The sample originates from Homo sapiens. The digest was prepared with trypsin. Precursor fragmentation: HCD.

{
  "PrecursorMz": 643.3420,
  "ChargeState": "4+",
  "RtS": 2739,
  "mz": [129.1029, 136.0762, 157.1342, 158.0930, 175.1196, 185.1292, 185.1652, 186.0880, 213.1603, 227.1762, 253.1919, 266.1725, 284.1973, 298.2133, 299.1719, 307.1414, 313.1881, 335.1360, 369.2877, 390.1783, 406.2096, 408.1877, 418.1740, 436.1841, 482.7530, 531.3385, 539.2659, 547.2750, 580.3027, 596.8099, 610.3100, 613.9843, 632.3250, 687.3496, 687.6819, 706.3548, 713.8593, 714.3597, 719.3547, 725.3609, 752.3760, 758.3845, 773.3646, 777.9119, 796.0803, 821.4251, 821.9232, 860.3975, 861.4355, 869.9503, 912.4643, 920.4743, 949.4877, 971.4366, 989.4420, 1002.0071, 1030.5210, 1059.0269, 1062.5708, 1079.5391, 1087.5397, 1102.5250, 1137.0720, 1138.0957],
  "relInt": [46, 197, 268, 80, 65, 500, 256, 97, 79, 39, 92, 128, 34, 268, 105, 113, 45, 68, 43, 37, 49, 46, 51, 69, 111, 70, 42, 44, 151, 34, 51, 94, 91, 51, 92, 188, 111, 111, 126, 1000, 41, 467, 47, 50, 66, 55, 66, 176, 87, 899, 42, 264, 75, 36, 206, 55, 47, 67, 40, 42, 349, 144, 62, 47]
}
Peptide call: LAIVGGGYTPSKYAVEGFNDSLRR (almost certain, 99%)
Modifications: none | Molecular formula: C115H180N32O35 | Explained intensity: 78% | Bond coverage: 17 of 23 | From protein: Dehydrogenase/reductase SDR family member 9 (DHRS9, Q9BPW9) | Position in protein: 169-192 | Precursor neutral mass: 2569.339 Da | Order not shown by the fragments: L1-A2, G17-D20, S21-R23
Fragment annotation: 175.1196 y1; 531.3385 y4; 266.1725 y4 2+; 482.7530 y8 2+; 547.2750 y9 2+; 596.8099 y10 2+; 632.3250 y11 2+; 713.8593 y12 2+; 777.9119 y13 2+; 821.4251 y14 2+; 869.9503 y15 2+; 580.3027 y15 3+; 920.4743 y16 2+; 613.9843 y16 3+; 1002.0071 y17 2+; 1030.5210 y18 2+; 687.3496 y18 3+; 1059.0269 y19 2+; 706.3548 y19 3+; 1087.5397 y20 2+; 725.3609 y20 3+; 1137.0720 y21 2+; 758.3845 y21 3+; 796.0803 y22 3+; 185.1292 b2; 298.2133 b3; 158.0930 y1-NH3; 861.4355 y15-NH3 2+; 157.1342 a2; 185.1652 int IV-CO; 213.1603 int IV; 284.1973 int AIV; 313.1881 int PSK; 335.1360 int GGGY; 136.0762 imm(Y); 687.6819 y18 3+ isotope; 714.3597 y12 2+ isotope; 821.9232 y14 2+ isotope